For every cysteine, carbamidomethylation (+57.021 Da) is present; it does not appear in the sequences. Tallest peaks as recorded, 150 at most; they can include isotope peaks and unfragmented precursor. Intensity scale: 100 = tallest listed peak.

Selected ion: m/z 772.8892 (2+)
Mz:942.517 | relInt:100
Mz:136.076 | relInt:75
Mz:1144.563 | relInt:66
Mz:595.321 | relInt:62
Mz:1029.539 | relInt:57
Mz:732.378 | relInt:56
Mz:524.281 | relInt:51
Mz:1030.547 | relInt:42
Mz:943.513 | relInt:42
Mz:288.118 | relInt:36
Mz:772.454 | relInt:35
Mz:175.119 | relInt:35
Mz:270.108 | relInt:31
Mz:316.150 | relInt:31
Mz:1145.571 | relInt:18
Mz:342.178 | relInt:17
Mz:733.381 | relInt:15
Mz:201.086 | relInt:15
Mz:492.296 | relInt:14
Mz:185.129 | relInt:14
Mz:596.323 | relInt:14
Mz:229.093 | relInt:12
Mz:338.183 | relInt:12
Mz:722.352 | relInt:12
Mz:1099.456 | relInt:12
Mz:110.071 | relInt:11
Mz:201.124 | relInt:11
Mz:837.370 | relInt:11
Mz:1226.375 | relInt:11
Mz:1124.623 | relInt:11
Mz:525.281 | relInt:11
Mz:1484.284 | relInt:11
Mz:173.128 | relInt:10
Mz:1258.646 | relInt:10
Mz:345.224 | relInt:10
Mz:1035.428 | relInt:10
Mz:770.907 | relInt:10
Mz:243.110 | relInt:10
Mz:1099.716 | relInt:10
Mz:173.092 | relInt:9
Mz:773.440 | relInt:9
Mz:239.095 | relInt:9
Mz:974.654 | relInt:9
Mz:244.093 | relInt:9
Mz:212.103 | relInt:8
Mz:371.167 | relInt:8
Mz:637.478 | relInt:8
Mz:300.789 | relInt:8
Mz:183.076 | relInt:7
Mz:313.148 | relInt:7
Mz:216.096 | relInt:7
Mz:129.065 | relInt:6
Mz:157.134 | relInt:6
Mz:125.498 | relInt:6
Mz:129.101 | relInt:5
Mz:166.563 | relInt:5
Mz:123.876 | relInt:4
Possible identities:
1) EASLDSPIHASVYR (prob. 0.99)
PTMs: none
Precursor mass error: +0.5 ppm
Share of listed intensity explained: 71%
Bond coverage: 10 of 13
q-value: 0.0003
Order taken from the database: E1-A2, P7-I8, S11-V12
Ions assigned: 175.12 = y1, 338.18 = y2, 524.28 = y4, 595.32 = y5, 732.38 = y6, 942.52 = y8, 1029.54 = y9, 1144.56 = y10, 201.09 = b2, 288.12 = b3, 183.08 = b2-H2O, 270.11 = b3-H2O, 173.09 = a2, 173.13 = internal SL-CO, 201.12 = internal SL, 316.15 = internal SLD, 110.07 = imm H, 136.08 = imm Y, 525.28 = y4 M+1, 596.32 = y5 M+1, 733.38 = y6 M+1, 943.51 = y8 M+1, 1030.55 = y9 M+1, 1145.57 = y10 M+1

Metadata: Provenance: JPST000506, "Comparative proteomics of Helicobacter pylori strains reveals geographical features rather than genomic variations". Sample details: organism: Helicobacter pylori. The sample was digested using trypsin.